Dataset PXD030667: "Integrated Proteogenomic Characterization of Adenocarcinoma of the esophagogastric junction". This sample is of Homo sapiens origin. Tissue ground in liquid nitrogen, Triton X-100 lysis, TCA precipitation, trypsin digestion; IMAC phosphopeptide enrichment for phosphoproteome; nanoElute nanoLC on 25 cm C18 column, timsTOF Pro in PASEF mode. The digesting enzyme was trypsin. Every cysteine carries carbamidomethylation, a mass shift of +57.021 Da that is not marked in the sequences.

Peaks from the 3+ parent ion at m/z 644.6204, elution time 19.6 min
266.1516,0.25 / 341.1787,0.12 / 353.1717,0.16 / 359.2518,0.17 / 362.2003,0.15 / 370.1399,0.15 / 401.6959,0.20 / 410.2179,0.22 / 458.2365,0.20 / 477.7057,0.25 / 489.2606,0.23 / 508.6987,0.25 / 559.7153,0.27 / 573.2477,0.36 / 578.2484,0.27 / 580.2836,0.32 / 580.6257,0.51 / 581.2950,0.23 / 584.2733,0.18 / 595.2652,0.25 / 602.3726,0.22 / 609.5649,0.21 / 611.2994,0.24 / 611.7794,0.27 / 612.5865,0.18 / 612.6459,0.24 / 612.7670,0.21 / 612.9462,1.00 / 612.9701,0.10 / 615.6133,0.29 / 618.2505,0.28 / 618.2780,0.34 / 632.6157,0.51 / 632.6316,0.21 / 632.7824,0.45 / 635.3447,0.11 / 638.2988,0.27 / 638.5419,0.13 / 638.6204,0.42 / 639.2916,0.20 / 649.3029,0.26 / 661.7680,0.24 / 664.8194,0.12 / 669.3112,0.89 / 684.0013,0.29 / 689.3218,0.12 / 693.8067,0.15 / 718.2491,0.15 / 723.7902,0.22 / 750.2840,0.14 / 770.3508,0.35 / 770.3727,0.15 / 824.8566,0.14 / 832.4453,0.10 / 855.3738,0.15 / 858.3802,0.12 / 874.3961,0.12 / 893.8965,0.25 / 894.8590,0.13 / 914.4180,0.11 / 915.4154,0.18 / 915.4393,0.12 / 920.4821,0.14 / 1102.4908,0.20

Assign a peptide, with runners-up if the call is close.
SPVGKS[+79.9663]PPSTGSTYGSSQK
Confidence in the match: 0.95

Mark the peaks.
266.1516 → b3-H2O
341.1787 → b4
362.2003 → y3
410.2179 → b9-H3PO4^2
573.2477 → b12-NH3^2
615.6133 → y18^3
618.2505 → b6-H2O
635.3447 → b7-H3PO4
638.6204 → precursor-H2O^3
664.8194 → b14-H3PO4^2
669.3112 → y6
723.7902 → y14-NH3^2
770.3727 → y7
824.8566 → y16^2
874.3961 → y17^2
914.4180 → y9
920.4821 → b10-H3PO4
1102.4908 → y11